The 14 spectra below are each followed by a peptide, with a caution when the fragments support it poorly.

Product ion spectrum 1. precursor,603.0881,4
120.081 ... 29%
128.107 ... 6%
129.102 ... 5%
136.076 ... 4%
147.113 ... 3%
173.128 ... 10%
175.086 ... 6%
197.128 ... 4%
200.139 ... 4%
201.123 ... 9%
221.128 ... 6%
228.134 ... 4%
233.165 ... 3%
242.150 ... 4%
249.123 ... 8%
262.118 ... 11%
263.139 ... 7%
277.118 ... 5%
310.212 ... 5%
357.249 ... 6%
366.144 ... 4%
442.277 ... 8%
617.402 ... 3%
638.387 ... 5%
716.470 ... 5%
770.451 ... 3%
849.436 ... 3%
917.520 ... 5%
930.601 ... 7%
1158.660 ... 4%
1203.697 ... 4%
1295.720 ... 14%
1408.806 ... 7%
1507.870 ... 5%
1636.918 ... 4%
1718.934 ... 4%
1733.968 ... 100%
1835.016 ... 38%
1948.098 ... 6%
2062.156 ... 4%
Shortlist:
1) VTFNLTPEVIHQIFAEKPAVR (confident)
Residues whose order the peaks leave open: V1-T2, Q12-I13, A15-K17, P18-R21
Interpreted peaks: imm(F) = 120.081; a2 = 173.128; internal-NL-CO = 200.139; b2 = 201.123; internal-TF-CO = 221.128; internal-NL = 228.134; internal-QI = 242.150; internal-TF = 249.123; internal-FN = 262.118; y4 = 442.277; y7 = 770.451; y8 = 917.520; y10 = 1158.660; y11 = 1295.720; y12 = 1408.806; y13 = 1507.870; y14 = 1636.918; y15 = 1733.968; y16 = 1835.016; y17 = 1948.098; y18 = 2062.156

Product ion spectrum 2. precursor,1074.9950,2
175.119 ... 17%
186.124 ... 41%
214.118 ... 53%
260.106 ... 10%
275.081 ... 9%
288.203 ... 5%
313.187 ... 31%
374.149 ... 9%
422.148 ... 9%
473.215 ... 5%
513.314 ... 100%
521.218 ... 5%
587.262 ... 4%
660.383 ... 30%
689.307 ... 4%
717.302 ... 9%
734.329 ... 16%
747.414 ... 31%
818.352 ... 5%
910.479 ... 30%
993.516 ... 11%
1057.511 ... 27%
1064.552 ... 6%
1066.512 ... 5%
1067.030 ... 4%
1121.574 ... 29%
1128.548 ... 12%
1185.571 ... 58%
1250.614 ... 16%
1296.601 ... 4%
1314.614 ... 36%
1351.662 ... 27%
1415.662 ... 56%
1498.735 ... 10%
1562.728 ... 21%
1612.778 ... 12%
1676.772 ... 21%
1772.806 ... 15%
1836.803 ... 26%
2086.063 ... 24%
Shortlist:
1) NVVC[Carbamidomethyl]NFTEGAM[Oxidation]YSFPQIR (confident)
Residues whose order the peaks leave open: N1-V2, P15-Q16
Interpreted peaks: y1 = 175.119; a2 = 186.124; b2 = 214.118; internal-VC[Carbamidomethyl] = 260.106; internal-C[Carbamidomethyl]N = 275.081; y2 = 288.203; b3 = 313.187; internal-VC[Carbamidomethyl]N = 374.149; internal-C[Carbamidomethyl]NF = 422.148; b4 = 473.215; y4 = 513.314; internal-VC[Carbamidomethyl]NF = 521.218; b5 = 587.262; y5 = 660.383; b6-NH3 = 717.302; b6 = 734.329; y6 = 747.414; b7-NH3 = 818.352; y7 = 910.479; y8-CH4SO = 993.516; y8 = 1057.511; y9-CH4SO = 1064.552; y10-CH4SO = 1121.574; y9 = 1128.548; y10 = 1185.571; y11-CH4SO = 1250.614; y11-H2O = 1296.601; y11 = 1314.614; y12-CH4SO = 1351.662; y12 = 1415.662; y13-CH4SO = 1498.735; y13 = 1562.728; y14-CH4SO = 1612.778; y14 = 1676.772; y15-CH4SO = 1772.806; y15 = 1836.803

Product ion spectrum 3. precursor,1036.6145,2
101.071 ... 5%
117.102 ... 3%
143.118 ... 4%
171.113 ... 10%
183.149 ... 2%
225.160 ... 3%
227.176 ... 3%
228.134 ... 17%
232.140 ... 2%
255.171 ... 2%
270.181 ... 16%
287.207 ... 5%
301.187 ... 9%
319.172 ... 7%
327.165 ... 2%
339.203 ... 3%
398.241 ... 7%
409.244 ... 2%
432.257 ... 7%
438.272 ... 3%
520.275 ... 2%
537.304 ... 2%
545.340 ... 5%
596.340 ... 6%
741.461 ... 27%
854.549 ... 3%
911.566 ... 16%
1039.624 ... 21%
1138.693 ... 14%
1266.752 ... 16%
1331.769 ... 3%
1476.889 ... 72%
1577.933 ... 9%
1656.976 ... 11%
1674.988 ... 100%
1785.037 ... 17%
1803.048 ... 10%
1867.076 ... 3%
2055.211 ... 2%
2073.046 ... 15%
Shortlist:
1) GIVQPTPIQVQGLPVILSGR (confident)
Residues whose order the peaks leave open: G1-I2, P7-I8, P14-V15, G19-R20
Interpreted peaks: imm(Q) = 101.071; a2 = 143.118; b2 = 171.113; internal-IL = 227.176; internal-VQ = 228.134; y2 = 232.140; b3 = 270.181; y3 = 319.172; internal-QPT = 327.165; internal-PIQ = 339.203; b4 = 398.241; internal-PTPI = 409.244; y4 = 432.257; internal-IVQP = 438.272; internal-PTPIQ = 537.304; y5 = 545.340; b6 = 596.340; y7 = 741.461; y8 = 854.549; y9 = 911.566; y10 = 1039.624; y11 = 1138.693; y12 = 1266.752; b13 = 1331.769; y14 = 1476.889; y15 = 1577.933; y16-H2O = 1656.976; y16 = 1674.988; y17-H2O = 1785.037; y17 = 1803.048

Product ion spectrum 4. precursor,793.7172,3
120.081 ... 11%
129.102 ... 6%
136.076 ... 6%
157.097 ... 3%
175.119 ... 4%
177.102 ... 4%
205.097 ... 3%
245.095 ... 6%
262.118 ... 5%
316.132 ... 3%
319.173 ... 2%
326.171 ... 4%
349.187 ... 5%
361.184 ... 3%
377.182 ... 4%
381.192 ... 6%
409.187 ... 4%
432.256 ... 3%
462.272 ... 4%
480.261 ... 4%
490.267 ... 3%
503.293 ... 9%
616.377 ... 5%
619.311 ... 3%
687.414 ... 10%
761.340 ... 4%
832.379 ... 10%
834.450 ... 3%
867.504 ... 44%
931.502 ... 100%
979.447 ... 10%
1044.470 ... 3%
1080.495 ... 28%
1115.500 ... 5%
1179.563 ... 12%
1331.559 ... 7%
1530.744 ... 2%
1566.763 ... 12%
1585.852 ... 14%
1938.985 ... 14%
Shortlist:
1) GVGYIEFYDAM[Oxidation]SVPM[Oxidation]AIALSGR (confident)
Residues whose order the peaks leave open: G1-V2, G3-Y4, F7-D9, M11-V13, S20-G21
Interpreted peaks: imm(F) = 120.081; a2 = 129.102; imm(Y) = 136.076; b2 = 157.097; y1 = 175.119; internal-PM[Oxidation] = 245.095; internal-PM[Oxidation]A = 316.132; y3 = 319.173; a4 = 349.187; b4 = 377.182; y4 = 432.256; a5 = 462.272; b5 = 490.267; y5 = 503.293; y6 = 616.377; b6 = 619.311; y7 = 687.414; y8 = 834.450; y9-CH4SO = 867.504; y9 = 931.502; b9 = 1044.470; b10 = 1115.500; b12-H2O = 1331.559

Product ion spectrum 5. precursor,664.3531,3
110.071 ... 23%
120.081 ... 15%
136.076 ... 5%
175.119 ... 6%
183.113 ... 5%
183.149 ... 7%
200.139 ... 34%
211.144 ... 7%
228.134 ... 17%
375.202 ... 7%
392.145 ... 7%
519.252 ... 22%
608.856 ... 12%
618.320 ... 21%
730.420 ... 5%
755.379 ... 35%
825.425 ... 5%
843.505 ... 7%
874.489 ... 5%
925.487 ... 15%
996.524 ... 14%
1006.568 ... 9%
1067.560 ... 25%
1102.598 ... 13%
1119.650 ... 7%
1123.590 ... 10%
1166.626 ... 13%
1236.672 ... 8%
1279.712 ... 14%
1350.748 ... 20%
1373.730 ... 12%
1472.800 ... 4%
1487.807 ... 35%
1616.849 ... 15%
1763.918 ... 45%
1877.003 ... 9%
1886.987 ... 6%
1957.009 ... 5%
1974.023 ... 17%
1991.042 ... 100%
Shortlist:
1) NGFISVHLAPGSKFNFQK (fairly confident)
Residues whose order the peaks leave open: G2-S5, A9-K18
Interpreted peaks: imm(H) = 110.071; imm(F) = 120.081; b5 = 519.252; b6 = 618.320; b7 = 755.379; y10 = 1123.590; y11 = 1236.672; y12 = 1373.730; y13 = 1472.800; y17 = 1877.003; precursor = 1991.042

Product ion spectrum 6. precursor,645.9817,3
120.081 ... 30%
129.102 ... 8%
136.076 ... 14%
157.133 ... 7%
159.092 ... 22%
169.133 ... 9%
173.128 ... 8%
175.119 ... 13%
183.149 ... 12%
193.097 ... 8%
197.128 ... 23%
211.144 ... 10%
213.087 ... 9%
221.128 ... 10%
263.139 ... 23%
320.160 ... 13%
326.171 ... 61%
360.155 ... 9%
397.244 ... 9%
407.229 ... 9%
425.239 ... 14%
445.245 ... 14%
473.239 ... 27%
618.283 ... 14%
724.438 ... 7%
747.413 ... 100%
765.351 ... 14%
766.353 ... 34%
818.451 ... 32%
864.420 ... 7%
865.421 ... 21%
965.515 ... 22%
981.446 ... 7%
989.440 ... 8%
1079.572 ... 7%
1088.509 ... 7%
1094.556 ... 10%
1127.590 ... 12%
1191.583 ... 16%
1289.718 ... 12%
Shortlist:
1) GAWTELSPLDVM[Oxidation]QM[Oxidation]LGR (tentative)
Interpreted peaks: imm(W) = 159.092; y1 = 175.119; y8 = 981.446; y10-CH4SO = 1127.590; y10 = 1191.583

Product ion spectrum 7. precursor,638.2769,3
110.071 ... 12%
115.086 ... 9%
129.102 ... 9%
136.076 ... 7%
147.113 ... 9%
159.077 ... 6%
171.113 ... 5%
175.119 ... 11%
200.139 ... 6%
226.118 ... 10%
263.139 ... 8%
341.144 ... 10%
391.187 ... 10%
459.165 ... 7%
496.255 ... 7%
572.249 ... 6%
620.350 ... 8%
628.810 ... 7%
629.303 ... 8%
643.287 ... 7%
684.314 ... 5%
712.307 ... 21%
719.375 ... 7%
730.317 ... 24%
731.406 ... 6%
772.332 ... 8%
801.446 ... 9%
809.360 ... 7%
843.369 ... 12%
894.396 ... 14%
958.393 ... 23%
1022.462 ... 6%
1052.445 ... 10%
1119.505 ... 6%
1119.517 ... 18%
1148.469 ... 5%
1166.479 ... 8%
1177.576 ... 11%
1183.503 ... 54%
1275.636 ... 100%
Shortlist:
1) HSSM[Oxidation]LGTPQDAEM[Oxidation]SAYR (confident)
Residues whose order the peaks leave open: H1-M4, G6-T7, P8-Q9, S14-Y16
Interpreted peaks: imm(H) = 110.071; imm(Y) = 136.076; internal-GT = 159.077; internal-LG = 171.113; y1 = 175.119; internal-PQ = 226.118; internal-PQD = 341.144; b4 = 459.165; y4 = 496.255; b5 = 572.249; y5 = 643.287; b7-H2O = 712.307; b7 = 730.317; y6 = 772.332; b8-H2O = 809.360; y7 = 843.369; y8-CH4SO = 894.396; y8 = 958.393; b10-H2O = 1052.445; y10-CH4SO = 1119.505; y10-NH3 = 1166.479; y10 = 1183.503

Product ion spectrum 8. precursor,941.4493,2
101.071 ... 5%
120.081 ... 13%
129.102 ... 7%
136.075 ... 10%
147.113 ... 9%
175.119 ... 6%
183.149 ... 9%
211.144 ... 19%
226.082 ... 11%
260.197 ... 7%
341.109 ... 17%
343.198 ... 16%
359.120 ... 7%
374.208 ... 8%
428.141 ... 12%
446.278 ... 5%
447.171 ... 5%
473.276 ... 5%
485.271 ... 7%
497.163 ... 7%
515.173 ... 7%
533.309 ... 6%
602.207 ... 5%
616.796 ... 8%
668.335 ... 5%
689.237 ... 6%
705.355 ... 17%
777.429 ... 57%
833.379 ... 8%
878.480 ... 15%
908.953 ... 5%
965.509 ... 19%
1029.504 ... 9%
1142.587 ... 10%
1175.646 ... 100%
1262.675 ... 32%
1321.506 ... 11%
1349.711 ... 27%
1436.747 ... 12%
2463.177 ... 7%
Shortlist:
1) ENDSSSSPLSTPFSWLK (confident)
Residues whose order the peaks leave open: E1-D3, P8-L9, P12-F13
Interpreted peaks: imm(F) = 120.081; y1-H2O = 129.102; y1 = 147.113; internal-PL-CO = 183.149; internal-PL = 211.144; b2-H2O = 226.082; y2 = 260.197; b3-H2O = 341.109; b3 = 359.120; b4-H2O = 428.141; y3 = 446.278; b5-H2O = 515.173; y4 = 533.309; b6-H2O = 602.207; b7-H2O = 689.237; y6 = 777.429; y7 = 878.480; y8 = 965.509; y10 = 1175.646; y11 = 1262.675; y12 = 1349.711; y13 = 1436.747

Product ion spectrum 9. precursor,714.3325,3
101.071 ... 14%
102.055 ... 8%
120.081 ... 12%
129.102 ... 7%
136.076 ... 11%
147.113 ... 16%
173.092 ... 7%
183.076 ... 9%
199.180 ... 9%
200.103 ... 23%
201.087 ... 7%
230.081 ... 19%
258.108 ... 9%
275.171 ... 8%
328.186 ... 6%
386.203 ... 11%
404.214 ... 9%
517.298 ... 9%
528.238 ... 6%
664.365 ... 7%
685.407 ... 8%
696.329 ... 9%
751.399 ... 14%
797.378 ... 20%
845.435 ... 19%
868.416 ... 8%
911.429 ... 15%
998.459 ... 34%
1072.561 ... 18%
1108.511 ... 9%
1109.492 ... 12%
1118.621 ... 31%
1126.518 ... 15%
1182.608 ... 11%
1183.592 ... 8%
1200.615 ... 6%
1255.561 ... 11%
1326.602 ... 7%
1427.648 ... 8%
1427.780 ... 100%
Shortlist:
1) AQADAASVTAEQSC[Carbamidomethyl]SFLEQK (confident)
Residues whose order the peaks leave open: A1-Q2, A3-A6, S7-V8
Interpreted peaks: imm(Q) = 101.071; imm(E) = 102.055; imm(F) = 120.081; y1-H2O = 129.102; y1 = 147.113; internal-TA = 173.092; b2-NH3 = 183.076; b2 = 200.103; internal-AE = 201.087; internal-EQ = 258.108; y2 = 275.171; y3-H2O = 386.203; y3 = 404.214; y4 = 517.298; b6 = 528.238; y5 = 664.365; b8-H2O = 696.329; y6 = 751.399; b9-H2O = 797.378; b10-H2O = 868.416; y7 = 911.429; y8 = 998.459; y9-H2O = 1108.511; y9-NH3 = 1109.492; y9 = 1126.518; y10 = 1255.561; y11 = 1326.602; y12 = 1427.648

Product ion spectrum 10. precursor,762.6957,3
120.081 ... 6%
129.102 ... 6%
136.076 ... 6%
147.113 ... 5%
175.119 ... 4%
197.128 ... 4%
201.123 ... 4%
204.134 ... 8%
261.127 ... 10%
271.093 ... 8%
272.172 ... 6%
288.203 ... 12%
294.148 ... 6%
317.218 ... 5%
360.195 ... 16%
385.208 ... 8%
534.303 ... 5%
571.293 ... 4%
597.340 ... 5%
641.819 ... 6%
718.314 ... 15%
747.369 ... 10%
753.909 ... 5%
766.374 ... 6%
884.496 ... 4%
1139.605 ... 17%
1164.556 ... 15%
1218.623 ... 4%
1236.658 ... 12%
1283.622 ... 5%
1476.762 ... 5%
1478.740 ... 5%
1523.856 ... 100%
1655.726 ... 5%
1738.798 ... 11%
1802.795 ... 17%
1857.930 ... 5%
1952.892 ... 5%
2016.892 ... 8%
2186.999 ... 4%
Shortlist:
1) VGLDVFEDEPYM[Oxidation]KPGLADM[Oxidation]K (fairly confident)
Residues whose order the peaks leave open: G2-L3, E7-K13, P14-D18
Interpreted peaks: imm(F) = 120.081; a2 = 129.102; imm(Y) = 136.076; y1 = 147.113; y2 = 294.148; b4 = 385.208; y7 = 747.369; y11-CH4SO = 1218.623; y14 = 1655.726; y15-CH4SO = 1738.798; y15 = 1802.795; y17-CH4SO = 1952.892; y17 = 2016.892; y19 = 2186.999

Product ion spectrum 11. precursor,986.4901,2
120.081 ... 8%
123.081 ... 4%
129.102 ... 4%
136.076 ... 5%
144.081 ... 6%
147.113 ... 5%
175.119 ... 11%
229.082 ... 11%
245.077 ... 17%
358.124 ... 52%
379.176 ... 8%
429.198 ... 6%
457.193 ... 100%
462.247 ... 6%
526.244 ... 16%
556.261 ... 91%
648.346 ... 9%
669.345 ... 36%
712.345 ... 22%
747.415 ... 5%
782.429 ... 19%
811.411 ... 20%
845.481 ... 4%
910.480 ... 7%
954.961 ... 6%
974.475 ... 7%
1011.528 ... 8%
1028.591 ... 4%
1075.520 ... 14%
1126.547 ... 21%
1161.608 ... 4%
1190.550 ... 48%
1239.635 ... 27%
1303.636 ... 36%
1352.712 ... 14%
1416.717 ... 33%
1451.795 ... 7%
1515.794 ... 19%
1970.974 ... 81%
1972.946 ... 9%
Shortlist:
1) [Acetyl]-ADEVVLLDTYVSVFGM[Oxidation]R (confident)
Residues whose order the peaks leave open: A1-D2, S12-V13, G15-M16
Interpreted peaks: imm(F) = 120.081; imm(Y) = 136.076; y1 = 175.119; b2 = 229.082; internal-DE = 245.077; b3 = 358.124; y3 = 379.176; a4 = 429.198; b4 = 457.193; y4-CH4SO = 462.247; y4 = 526.244; b5 = 556.261; y6-CH4SO = 648.346; b6 = 669.345; y6 = 712.345; y7-CH4SO = 747.415; b7 = 782.429; y7 = 811.411; y8-CH4SO = 910.480; y8 = 974.475; y9-CH4SO = 1011.528; y9 = 1075.520; y10-CH4SO = 1126.547; y10 = 1190.550; y11-CH4SO = 1239.635; y11 = 1303.636; y12-CH4SO = 1352.712; y12 = 1416.717; y13-CH4SO = 1451.795; y13 = 1515.794

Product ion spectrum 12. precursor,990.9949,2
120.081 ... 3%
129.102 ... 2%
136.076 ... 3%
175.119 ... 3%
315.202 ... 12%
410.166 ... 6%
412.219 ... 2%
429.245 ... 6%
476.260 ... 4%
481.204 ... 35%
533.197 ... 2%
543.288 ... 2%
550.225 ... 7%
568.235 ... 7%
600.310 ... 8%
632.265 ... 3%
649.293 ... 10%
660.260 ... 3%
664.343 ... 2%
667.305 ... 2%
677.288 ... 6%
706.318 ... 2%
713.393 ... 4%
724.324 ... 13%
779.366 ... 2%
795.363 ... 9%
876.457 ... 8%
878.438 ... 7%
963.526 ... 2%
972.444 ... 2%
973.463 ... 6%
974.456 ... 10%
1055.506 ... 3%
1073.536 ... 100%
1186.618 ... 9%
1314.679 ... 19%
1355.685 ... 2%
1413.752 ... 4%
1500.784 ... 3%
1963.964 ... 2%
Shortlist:
1) [Gln->pyro-Glu]-QPSNASVGAIPGPGSTTPFGR (fairly confident)
Residues whose order the peaks leave open: Q1-N4, P11-T17, P18-G20
Interpreted peaks: imm(F) = 120.081; y1 = 175.119; b4 = 410.166; y4 = 476.260; b5 = 481.204; b6-H2O = 550.225; b6 = 568.235; b7-H2O = 649.293; b7 = 667.305; b8-H2O = 706.318; b8 = 724.324; b9 = 795.363; y19-NH3^2 = 878.438; y11 = 1073.536; y12 = 1186.618; y14 = 1314.679; y15 = 1413.752; y16 = 1500.784

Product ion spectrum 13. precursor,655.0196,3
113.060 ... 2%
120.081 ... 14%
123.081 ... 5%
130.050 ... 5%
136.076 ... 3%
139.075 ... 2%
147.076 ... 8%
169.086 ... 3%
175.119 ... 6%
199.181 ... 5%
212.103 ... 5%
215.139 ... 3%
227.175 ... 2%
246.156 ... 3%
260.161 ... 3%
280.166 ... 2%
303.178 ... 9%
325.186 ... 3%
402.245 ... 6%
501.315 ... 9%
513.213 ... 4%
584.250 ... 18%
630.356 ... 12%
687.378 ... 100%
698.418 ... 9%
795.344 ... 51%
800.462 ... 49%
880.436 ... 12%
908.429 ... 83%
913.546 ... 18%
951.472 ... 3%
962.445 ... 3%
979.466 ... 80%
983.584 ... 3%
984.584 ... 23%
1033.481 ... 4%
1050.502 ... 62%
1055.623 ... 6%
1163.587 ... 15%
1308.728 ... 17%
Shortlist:
1) M[Oxidation]HDIAPNLAALIGEVVGAR (confident)
Residues whose order the peaks leave open: M1-I4, P6-N7
Interpreted peaks: y1 = 175.119; internal-LI-CO = 199.181; internal-PN = 212.103; internal-LI = 227.175; y2 = 246.156; y3 = 303.178; internal-PNL = 325.186; y4 = 402.245; y5 = 501.315; b4 = 513.213; b5 = 584.250; y6 = 630.356; y7 = 687.378; b7 = 795.344; y8 = 800.462; a8 = 880.436; b8 = 908.429; y9 = 913.546; a9 = 951.472; b9-NH3 = 962.445; b9 = 979.466; y10 = 984.584; b10-NH3 = 1033.481; b10 = 1050.502; y11 = 1055.623; b11 = 1163.587

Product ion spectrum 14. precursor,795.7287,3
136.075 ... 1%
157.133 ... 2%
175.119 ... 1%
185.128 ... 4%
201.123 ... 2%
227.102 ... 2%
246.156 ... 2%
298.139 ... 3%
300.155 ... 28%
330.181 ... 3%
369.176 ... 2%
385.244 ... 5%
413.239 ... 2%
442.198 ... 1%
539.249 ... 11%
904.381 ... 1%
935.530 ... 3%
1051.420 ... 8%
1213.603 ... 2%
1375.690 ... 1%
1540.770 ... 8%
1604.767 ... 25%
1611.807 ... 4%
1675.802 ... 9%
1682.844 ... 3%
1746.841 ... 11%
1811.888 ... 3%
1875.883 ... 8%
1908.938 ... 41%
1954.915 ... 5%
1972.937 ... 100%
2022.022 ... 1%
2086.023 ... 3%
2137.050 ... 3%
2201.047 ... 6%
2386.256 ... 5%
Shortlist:
1) LADLPEAAPATQM[Oxidation]AESIREEAR (fairly confident)
Residues whose order the peaks leave open: L1-A2, P9-E20
Interpreted peaks: a2 = 157.133; y1 = 175.119; b2 = 185.128; internal-SI = 201.123; internal-PE = 227.102; y2 = 246.156; internal-PEA = 298.139; b3 = 300.155; internal-PEAA = 369.176; a4 = 385.244; b4 = 413.239; y14-CH4SO = 1540.770; y14 = 1604.767; y15-CH4SO = 1611.807; y15 = 1675.802; y16-CH4SO = 1682.844; y16 = 1746.841; y17-CH4SO = 1811.888; y17 = 1875.883; y18-CH4SO = 1908.938; y18-H2O = 1954.915; y18 = 1972.937; y19-CH4SO = 2022.022; y19 = 2086.023; y20-CH4SO = 2137.050; y20 = 2201.047

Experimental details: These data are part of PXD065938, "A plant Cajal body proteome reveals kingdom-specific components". Sample: Nicotiana benthamiana. The study isolates plant Cajal bodies from Nicotiana benthamiana leaves by fluorescence-activated nuclei and particle sorting of coilin-GFP-labelled particles and profiles them by label-free proteomics against nuclear input and negative-control samples. TurboID proximity labelling with Cajal body proteins as baits, against free TurboID, complements the isolated proteome. The deposited runs are search-engine peak list partitions, each pooling spectra from all samples of one experiment. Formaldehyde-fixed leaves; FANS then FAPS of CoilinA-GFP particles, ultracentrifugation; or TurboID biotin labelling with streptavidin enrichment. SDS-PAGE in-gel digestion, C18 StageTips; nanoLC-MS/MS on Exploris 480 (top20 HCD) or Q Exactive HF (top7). The proteins underwent trypsin digestion. Fragment m/z values are singly charged equivalents where a charge could be assigned, and as recorded otherwise.